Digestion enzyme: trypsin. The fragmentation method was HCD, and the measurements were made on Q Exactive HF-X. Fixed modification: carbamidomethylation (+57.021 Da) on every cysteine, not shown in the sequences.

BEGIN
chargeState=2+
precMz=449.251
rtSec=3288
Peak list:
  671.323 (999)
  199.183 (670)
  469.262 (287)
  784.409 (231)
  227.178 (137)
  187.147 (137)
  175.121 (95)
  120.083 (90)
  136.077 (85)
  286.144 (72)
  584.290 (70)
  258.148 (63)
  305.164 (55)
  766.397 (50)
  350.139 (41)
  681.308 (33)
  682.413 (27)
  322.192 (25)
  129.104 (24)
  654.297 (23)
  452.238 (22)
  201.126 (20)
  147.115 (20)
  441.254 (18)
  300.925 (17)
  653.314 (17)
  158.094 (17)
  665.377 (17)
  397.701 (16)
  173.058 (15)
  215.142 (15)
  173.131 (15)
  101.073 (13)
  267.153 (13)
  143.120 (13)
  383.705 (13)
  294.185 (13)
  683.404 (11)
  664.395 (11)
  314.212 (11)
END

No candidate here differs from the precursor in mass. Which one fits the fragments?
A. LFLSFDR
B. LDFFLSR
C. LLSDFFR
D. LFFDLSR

Best fit: C
Matched b and y ions: 2 for A, 2 for B, 8 for C and 2 for D.

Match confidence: secure
Marked peaks: 175.12 [y1]; 322.19 [y2]; 469.26 [y3]; 584.29 [y4]; 671.32 [y5]; 784.41 [y6]; 227.18 [b2]; 314.21 [b3]; 158.09 [y1-NH3]; 305.16 [y2-NH3]; 452.24 [y3-NH3]; 653.31 [y5-H2O]; 654.30 [y5-NH3]; 766.40 [y6-H2O]; 383.71 [y6-H2O^2]; 199.18 [a2]; 173.13 [int. LS-CO]; 201.13 [int. LS]; 350.14 [int. SDF]; 120.08 [immonium F]